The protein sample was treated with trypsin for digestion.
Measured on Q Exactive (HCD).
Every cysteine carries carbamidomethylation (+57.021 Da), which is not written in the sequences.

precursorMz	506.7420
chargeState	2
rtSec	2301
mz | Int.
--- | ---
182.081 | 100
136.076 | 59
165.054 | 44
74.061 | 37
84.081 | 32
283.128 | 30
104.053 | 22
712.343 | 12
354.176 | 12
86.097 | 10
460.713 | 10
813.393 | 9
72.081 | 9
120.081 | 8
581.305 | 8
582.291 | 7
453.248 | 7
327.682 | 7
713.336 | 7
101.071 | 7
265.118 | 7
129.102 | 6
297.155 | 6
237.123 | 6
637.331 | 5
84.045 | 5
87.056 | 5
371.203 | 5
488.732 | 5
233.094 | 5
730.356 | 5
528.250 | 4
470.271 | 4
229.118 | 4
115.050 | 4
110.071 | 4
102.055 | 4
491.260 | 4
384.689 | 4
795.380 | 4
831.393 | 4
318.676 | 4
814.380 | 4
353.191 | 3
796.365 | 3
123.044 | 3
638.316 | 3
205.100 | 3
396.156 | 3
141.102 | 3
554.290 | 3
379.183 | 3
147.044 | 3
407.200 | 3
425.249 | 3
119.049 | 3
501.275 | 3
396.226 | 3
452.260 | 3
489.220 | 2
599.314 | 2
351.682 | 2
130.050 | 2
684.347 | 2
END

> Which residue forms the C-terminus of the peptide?
Tyrosine (Y)

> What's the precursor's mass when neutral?
The expression (m/z − 1.00728) × 2 evaluates to 1011.469 Da.

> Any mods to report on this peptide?
Yes; a diglycine remnant of ubiquitin on K2.

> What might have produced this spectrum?
1. QK(+114.04)VEMTY | 0.99

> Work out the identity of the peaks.
immonium V: 72.081
immonium T: 74.061
immonium E-18: 84.045
a1: 101.071
immonium E: 102.055
immonium M: 104.053
immonium Y: 136.076
y1: 182.081
MT-28 internal: 205.100
VE internal: 229.118
MT internal: 233.094
y2-18: 265.118
y2: 283.128
b2-18: 353.191
b2-17: 354.176
b2: 371.203
y3-18: 396.156
b6-18^2+: 407.200
b3-18: 452.260
b3-17: 453.248
b3: 470.271
b4-18: 581.305
b4-17: 582.291
b4: 599.314
b5-18: 712.343
b5: 730.356
b6-18: 813.393
b6-17: 814.380

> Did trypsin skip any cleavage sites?
No missed sites.